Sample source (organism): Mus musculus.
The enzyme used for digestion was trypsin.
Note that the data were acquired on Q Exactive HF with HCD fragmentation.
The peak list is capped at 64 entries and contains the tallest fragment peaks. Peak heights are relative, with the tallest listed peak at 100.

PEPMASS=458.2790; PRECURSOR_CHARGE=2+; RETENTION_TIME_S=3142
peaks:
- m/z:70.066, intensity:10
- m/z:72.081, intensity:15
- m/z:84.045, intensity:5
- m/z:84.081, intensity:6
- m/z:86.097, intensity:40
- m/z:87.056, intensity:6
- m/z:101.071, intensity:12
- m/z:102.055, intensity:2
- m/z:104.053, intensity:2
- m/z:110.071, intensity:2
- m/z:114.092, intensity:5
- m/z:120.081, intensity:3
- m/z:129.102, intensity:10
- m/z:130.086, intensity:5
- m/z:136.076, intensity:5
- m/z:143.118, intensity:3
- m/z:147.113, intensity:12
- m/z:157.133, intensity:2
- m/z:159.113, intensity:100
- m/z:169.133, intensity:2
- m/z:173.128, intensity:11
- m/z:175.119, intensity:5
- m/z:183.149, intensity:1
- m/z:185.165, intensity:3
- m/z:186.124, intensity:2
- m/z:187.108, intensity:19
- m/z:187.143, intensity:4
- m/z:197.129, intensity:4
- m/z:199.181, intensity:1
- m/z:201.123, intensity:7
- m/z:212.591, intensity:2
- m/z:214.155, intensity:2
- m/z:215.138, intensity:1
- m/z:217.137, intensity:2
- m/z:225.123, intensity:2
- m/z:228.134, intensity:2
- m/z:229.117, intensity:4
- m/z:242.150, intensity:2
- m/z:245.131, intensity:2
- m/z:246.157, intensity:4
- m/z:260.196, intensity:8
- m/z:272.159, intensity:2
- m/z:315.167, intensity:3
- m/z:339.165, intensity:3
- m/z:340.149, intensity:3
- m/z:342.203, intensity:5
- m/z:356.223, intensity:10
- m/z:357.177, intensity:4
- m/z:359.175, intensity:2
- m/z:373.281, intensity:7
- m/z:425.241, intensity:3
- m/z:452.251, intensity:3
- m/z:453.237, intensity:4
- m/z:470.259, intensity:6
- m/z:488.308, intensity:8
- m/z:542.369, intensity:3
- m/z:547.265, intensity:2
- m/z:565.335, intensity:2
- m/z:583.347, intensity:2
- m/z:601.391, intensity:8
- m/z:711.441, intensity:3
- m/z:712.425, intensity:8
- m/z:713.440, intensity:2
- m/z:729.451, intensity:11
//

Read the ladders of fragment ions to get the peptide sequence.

Precursor m/z 458.2790 at 2+ works out to 914.543 Da neutral mass.

In the y series, reading runs from the C-terminus and begins at water plus a proton (19.018):
y1 147.113: +128.095 = K
y2 260.196: +113.083 = L/I
y3 373.281: +113.085 = L/I
y4 488.308: +115.027 = D
y5 601.391: +113.083 = L/I
y6 729.451: +128.060 = Q
Gap from the last y ion to MH+: 186.10 = a gap that fits S + V (order open)

b ladder (N-terminus first), start = proton (1.007):
b2 187.108: +186.101 = a gap that fits S + V (order open)
b3 315.167: +128.059 = Q

That gives <gap 186.101>QLDLLK; these steps do not settle the rest. Read L as L or I.

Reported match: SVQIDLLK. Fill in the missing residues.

SV weighs 186.100, for the gap of 186.101.
Its calculated mass is 914.544 Da, and the precursor gives 914.543.

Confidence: almost certain, 99%
Peaks accounted for: 72.081 (immonium V), 84.045 (immonium Q-NH3), 84.081 (immonium K-NH3), 86.097 (immonium L/I), 101.071 (immonium Q), 129.102 (y(1)-H2O), 130.086 (y(1)-NH3), 147.113 (y(1)), 159.113 (a(2)), 187.108 (b(2)), 201.123 (internal ID-CO), 214.155 (internal QI-CO), 228.134 (internal VQ), 229.117 (internal ID), 242.150 (internal QI), 260.196 (y(2)), 315.167 (b(3)), 342.203 (internal IDL), 356.223 (y(6)-H2O++), 357.177 (internal QID), 373.281 (y(3)), 470.259 (internal QIDL), 488.308 (y(4)), 601.391 (y(5)), 711.441 (y(6)-H2O), 712.425 (y(6)-NH3), 729.451 (y(6))